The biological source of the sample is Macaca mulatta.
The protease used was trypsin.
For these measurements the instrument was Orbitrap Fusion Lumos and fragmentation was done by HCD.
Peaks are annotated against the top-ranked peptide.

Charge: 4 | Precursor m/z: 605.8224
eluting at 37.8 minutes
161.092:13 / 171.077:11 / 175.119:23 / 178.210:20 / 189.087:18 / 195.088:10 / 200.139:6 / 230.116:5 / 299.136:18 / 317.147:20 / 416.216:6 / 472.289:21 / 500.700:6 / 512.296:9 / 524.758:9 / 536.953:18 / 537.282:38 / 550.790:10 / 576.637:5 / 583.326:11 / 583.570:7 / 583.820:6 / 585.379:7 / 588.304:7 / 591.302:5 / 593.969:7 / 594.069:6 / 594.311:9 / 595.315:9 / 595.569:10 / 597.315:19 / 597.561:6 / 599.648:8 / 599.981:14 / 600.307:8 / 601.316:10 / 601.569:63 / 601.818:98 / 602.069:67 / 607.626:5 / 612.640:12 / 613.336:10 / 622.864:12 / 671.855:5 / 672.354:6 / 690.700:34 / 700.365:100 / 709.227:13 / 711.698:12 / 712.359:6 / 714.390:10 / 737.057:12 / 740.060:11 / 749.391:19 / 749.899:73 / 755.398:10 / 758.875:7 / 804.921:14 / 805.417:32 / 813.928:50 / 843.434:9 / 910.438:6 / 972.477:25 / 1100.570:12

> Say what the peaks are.
175.119 -> y1 +R, 472.289 -> y4 +PSL, 585.379 -> y5 +L, 622.864 -> y11++, 690.700 -> y17+++, 195.088 -> b2 +GH, 595.315 -> b5 +RPF, 524.758 -> b8++ +HC(+57.02)R, 758.875 -> b13++, 612.640 -> b15+++ +YR, 711.698 -> b18+++ +LPS, 749.391 -> b19+++ +L, 601.316 -> prec-H2O++++, 601.569 -> prec-NH3++++, 601.818 -> prec-NH3++++ iso1, 602.069 -> prec-NH3++++ iso2

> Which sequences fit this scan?
#1 GHRPFHC(+57.02)RQPGSVYRLPSLR	0.99
Looks chimeric with: STQVGEIKEETTSHLR (3+), giving 189.087 -> b2, 317.147 -> b3, 416.216 -> b4, 512.296 -> y4, 714.390 -> y6, 843.434 -> y7, 972.477 -> y8, 1100.570 -> y9